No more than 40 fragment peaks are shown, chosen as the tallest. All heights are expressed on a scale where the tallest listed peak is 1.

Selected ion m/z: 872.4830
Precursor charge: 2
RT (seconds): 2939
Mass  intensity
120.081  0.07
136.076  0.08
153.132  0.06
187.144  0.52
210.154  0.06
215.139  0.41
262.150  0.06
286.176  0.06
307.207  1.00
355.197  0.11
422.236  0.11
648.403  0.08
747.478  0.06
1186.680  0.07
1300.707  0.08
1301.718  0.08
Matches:
1) TLASAGGPDNLVLLDPGK[Label:13C(6)] (confidence 99%)
Molecular formula: C70[13C]6H128N20O26 | Monoisotopic mass: 1742.9510 Da | Measured neutral mass: 1742.951 Da
Peak annotations: 307.207 (y3), 187.144 (a2), 215.139 (b2), 422.236 (y4), 355.197 (b4-H2O), 648.403 (y6), 1186.680 (y11), 747.478 (y7), 286.176 (b3), 210.154 (y2), 153.132 (y1)

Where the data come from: The sample is from Mus musculus. Proteins were digested with trypsin. The spectra come from LTQ Orbitrap Velos, and fragmentation was by HCD.